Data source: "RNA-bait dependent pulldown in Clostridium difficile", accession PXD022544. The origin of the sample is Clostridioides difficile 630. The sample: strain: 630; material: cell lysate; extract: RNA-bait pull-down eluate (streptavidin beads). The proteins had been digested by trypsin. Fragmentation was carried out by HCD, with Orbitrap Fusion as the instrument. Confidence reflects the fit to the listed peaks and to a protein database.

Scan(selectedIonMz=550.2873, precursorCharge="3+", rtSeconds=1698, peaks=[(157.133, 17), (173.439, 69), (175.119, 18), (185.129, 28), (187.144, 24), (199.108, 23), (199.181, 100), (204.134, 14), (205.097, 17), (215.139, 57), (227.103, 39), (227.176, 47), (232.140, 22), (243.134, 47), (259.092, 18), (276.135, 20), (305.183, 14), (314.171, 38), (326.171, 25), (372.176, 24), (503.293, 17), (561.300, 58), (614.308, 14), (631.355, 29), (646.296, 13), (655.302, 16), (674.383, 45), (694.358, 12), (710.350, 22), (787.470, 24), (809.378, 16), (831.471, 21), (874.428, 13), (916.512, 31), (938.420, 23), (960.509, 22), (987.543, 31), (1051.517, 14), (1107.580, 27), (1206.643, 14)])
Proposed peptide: LLIEELEDNM[+15.9949]KTGK, probability 0.99
Mods: oxidation on M10
Theoretical neutral mass: 1647.8389 Da
Mass error: +0.7 ppm
Intensity explained: 27%
Backbone bonds with an ion: 8 of 13
Precursor neutral mass: 1647.840 Da
Assigned peaks: a2 199.181, y2 204.134, b2 227.176, y3 305.183, int(IEE) 372.176, y11-H2O^2 646.296, y11^2 655.302, y6 694.358, y7 809.378, y8-CH4SO 874.428, y8 938.420, y9 1051.517